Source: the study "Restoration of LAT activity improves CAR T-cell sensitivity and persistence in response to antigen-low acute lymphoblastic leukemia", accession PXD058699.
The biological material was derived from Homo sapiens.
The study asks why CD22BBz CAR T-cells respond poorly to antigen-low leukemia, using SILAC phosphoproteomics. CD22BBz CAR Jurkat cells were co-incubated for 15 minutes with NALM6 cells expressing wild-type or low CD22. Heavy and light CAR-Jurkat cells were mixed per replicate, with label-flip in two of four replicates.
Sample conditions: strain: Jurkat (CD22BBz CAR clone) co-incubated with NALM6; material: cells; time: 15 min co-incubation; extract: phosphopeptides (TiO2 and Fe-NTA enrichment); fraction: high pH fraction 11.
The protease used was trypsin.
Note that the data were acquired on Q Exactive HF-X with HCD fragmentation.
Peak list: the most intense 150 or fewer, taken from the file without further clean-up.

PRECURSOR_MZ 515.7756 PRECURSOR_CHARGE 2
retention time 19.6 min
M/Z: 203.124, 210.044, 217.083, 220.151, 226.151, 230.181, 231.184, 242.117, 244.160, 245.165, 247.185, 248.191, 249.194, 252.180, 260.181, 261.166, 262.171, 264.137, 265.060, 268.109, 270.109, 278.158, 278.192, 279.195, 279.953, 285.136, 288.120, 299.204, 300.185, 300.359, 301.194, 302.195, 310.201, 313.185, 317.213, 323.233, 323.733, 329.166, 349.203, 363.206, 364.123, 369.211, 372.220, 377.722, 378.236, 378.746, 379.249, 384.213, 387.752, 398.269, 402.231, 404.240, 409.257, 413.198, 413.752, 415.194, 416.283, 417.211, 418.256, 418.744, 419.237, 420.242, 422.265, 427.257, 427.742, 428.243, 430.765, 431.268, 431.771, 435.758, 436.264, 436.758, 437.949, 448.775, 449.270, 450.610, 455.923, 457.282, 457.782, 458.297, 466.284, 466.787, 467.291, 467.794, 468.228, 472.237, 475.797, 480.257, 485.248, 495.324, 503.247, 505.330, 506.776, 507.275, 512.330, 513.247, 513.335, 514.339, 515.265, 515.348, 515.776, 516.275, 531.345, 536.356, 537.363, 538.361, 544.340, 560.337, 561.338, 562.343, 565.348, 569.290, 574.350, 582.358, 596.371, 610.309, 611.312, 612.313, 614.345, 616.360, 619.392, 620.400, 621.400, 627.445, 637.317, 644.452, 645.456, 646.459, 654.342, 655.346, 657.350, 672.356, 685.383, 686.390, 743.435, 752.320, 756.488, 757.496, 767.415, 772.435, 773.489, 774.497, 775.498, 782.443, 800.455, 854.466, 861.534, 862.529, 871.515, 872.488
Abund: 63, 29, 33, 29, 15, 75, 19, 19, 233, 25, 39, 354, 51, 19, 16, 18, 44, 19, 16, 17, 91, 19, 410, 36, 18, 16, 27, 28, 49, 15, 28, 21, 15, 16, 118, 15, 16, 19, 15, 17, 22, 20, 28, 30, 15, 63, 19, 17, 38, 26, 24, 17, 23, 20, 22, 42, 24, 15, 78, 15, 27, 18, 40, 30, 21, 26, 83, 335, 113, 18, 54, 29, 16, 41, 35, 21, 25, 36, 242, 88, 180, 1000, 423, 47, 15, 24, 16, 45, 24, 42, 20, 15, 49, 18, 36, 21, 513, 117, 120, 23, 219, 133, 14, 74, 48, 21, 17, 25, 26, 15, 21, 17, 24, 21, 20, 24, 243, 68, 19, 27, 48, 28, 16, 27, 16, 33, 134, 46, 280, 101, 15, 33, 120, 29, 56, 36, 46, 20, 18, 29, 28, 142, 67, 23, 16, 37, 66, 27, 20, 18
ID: ASEK[Label:2H(4)]PVS[Phospho]PK[Label:2H(4)]
Match probability: 0.99
Modified residues: a SILAC label on K4, phosphorylation on S7 and a SILAC label on K9
Chemical formula: C41H64[2H]8N11O17P
Monoisotopic mass: 1029.5347 Da
Error: +1.8 ppm
Bonds covered: 5 of 8
Residues the ladder does not order: S2-E3, P5-V6, P8-K9
Marked peaks: y2 248.191 | y3 415.194 | y5 611.312 | y6 743.435 | y6^2 372.220 | y8^2 480.257 | b3 288.120 | b6 616.360 | y2-H2O 230.181 | y3-H3PO4 317.213 | y4-H3PO4 416.283 | y5-H3PO4 513.335 | y6-H3PO4 645.456 | y6-H3PO4^2 323.233 | y7-H3PO4 774.497 | y7-H2O 854.466 | y7-H3PO4^2 387.752 | y7-H2O^2 427.742 | y8-H3PO4 861.534 | y8-H3PO4^2 431.268 | b3-H2O 270.109 | b4-H2O 402.231 | b7-H3PO4 685.383 | b8-H3PO4 782.443 | precursor-H3PO4^2 466.787 | precursor-H2O^2 506.776 | precursor^2 515.776 | int(SE) 217.083 | int(EK[Label:2H(4)]-H2O) 244.160 | int(EK[Label:2H(4)]) 262.171 | int(S[Phospho]P) 265.060 | int(SEK[Label:2H(4)]) 349.203 | y2-H2O M+1 231.184 | int(EK[Label:2H(4)]-H2O) M+1 245.165 | y2 M+1 249.194 | y8-H3PO4^2 M+1 431.771 | precursor-H3PO4^2 M+1 467.291 | precursor-H3PO4^2 M+2 467.794 | precursor-H2O^2 M+1 507.275 | y5-H3PO4 M+1 514.339 | precursor^2 M+1 516.275 | y5 M+1 612.313 | y6-H3PO4 M+1 646.459 | b7-H3PO4 M+1 686.390 | y7-H3PO4 M+1 775.498 | y8-H3PO4 M+1 862.529